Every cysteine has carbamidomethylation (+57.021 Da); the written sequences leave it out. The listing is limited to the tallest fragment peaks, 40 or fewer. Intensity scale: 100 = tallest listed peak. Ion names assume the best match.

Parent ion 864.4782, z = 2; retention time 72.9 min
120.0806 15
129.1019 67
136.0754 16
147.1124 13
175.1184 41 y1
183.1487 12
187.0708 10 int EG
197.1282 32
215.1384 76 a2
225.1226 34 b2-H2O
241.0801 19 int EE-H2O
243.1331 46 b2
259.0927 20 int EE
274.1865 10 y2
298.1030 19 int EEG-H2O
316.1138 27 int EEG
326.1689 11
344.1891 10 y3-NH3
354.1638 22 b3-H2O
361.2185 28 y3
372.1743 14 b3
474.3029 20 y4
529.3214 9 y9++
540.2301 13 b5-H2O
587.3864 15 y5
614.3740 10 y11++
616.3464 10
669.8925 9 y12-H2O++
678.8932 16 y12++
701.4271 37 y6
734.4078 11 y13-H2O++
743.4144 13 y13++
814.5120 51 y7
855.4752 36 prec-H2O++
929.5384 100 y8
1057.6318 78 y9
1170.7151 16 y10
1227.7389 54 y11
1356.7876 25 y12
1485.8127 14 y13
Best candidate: ELEEGLKDINLLSVR - 0.99
Modifications: none; Molecular formula: C75H130N20O26; Precursor error: -2.7 ppm; Cleavages seen: 13 of 14; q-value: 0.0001; Protein: Meiosis 1 arrest protein (M1ap, Q9Z0E1); Protein positions: 157-171; Organism: Mus musculus; Precursor neutral mass: 1726.942 Da; Stretches of unproven order: E1-L2

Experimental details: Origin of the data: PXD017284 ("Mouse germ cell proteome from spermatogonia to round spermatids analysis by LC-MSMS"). Organism: Mus musculus. The sample: material: male germ cells; fraction: fraction 2. Digest: trypsin. The spectra come from Q Exactive HF, and fragmentation was by HCD.